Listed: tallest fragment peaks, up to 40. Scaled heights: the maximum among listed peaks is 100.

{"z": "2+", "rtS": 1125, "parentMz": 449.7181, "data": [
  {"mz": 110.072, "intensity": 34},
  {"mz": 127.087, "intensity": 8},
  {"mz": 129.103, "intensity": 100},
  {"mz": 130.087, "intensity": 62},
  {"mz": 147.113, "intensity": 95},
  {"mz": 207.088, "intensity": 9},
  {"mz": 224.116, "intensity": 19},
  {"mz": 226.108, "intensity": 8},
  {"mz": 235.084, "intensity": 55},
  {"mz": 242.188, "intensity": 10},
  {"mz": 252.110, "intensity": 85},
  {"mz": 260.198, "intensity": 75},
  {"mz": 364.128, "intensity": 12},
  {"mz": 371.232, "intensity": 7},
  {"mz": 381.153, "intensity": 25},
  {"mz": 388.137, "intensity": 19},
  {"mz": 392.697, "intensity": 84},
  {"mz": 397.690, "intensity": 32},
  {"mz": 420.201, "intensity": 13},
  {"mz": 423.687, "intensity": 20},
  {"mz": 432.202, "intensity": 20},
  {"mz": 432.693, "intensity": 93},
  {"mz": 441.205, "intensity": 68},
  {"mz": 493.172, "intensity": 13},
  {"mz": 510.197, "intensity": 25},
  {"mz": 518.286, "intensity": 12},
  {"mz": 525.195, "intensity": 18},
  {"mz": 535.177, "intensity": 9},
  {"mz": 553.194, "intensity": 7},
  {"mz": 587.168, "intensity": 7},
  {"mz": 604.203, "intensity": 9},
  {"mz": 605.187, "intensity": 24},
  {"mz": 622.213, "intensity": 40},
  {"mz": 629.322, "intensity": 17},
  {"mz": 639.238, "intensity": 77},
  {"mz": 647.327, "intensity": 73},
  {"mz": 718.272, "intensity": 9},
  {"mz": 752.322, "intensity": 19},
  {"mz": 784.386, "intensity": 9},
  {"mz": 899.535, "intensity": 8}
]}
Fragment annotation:
ion	m/z
immonium H	110.072
y(1)-18	129.103
y(1)-17	130.087
y(1)	147.113
a(2)	224.116
b(2)-17	235.084
y(2)-18	242.188
b(2)	252.110
y(2)	260.198
b(3)-17	364.128
y(3)-18	371.232
b(3)	381.153
EEE internal	388.137
y(6)(2+)	392.697
precursor-17(2+)	441.205
b(4)-17	493.172
b(4)	510.197
y(4)	518.286
HEEE internal	525.195
b(5)-17	622.213
y(5)-18	629.322
b(5)	639.238
y(5)	647.327
b(6)	752.322
y(6)	784.386
Top hit: NHEEELK
Est. probability: 99%
Runners-up: n/a
Formula: C37H59N11O15; Mass error: +2.7 ppm; Intensity explained: 79%; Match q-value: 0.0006; Precursor neutral mass: 897.422 Da; Stretches of unproven order: none

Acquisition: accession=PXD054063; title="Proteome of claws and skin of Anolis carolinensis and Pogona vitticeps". Species in the dataset: Anolis carolinensis and Pogona vitticeps. The study tests whether genes linked to claws (hair keratin homologs and epidermal differentiation complex genes EDYM1 and EDCCs) are expressed as proteins in lizard claws. Claws or claw-bearing toes and skin of the green anole and bearded dragon were compared by shotgun proteomics. Enzyme used for proteolysis: trypsin. These are HCD spectra acquired on Orbitrap Exploris 480.